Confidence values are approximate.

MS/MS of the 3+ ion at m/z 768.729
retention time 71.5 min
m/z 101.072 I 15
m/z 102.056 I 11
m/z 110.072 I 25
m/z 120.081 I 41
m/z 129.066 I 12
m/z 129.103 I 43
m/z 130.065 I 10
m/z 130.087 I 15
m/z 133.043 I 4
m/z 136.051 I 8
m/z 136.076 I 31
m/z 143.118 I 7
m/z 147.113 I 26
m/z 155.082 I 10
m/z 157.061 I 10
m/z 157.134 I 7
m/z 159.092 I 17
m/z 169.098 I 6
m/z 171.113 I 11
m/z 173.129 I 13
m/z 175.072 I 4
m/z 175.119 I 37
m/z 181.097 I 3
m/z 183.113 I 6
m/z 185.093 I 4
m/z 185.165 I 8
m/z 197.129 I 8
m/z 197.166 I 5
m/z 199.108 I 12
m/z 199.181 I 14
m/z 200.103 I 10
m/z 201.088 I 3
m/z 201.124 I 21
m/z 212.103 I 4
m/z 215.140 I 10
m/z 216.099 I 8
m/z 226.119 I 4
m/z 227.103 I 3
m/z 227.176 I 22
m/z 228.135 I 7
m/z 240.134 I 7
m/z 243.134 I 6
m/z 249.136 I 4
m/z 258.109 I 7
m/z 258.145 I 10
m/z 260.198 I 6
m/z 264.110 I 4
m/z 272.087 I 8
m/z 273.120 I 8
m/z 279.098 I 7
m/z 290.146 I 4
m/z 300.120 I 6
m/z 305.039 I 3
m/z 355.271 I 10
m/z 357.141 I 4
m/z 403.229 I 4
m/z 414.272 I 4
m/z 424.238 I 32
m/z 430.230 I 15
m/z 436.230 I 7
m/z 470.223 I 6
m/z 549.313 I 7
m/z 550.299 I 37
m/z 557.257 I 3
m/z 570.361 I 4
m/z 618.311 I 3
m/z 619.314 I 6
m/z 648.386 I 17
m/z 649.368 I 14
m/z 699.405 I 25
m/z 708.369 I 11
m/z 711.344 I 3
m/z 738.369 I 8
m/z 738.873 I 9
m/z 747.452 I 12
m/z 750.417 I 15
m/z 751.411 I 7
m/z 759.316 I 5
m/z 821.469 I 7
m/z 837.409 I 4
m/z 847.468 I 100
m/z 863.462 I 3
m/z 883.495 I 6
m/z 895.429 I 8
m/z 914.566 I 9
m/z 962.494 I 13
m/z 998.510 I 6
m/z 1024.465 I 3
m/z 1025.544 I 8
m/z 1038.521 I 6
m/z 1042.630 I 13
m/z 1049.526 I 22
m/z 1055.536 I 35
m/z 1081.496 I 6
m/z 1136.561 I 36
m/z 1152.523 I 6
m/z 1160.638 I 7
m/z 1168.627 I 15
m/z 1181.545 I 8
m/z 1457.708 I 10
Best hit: KLLSQEPSN(deam)GISSDPTVFLDR
How sure: 99%
Chemical formula: C100H162N26O36
Calculated mass: 2303.1645 Da
Bond coverage: 16 of 20
Protein match: Transportin-3 (TNPO3, Q9Y5L0)
Location: 594-614
Species: Homo sapiens
Order taken from the database: K1-L3, S4-Q5, P7-S8
Fragment ions:
- 101.072: imm. Q
- 102.056: imm. E
- 120.081: imm. F
- 143.118: internal GI-CO
- 157.061: internal SS-H2O
- 171.113: internal GI
- 173.129: internal LS-CO
- 175.072: internal SS
- 175.119: y1+
- 181.097: internal PT-H2O
- 183.113: internal LS-H2O
- 185.093: internal PS
- 199.108: internal PT
- 199.181: internal LL-CO
- 201.124: internal LS
- 216.099: internal SQ
- 227.103: internal EP
- 227.176: internal LL
- 240.134: internal GIS-H2O
- 258.109: internal QE
- 258.145: internal GIS
- 273.120: y2-NH3+
- 290.146: y2+
- 300.120: internal PSN(deam)
- 355.271: b3+
- 357.141: internal PSN(deam)G
- 403.229: y3+
- 424.238: y7++
- 470.223: internal PSN(deam)GI
- 550.299: y4+
- 557.257: internal PSN(deam)GIS
- 570.361: b5+
- 649.368: y5+
- 699.405: b6+
- 711.344: y13++
- 750.417: y6+
- 847.468: y7+
- 883.495: b8+
- 962.494: y8+
- 998.510: b9+
- 1038.521: b10-NH3+
- 1049.526: y9+
- 1055.536: b10+
- 1136.561: y10+
- 1168.627: b11+
- 1457.708: b14+

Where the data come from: Sample species: Homo sapiens. The sample: material: bladder tissue; method: LC-MS/MS, Q Exactive HF. The sample was digested using trypsin. Frag. method: HCD.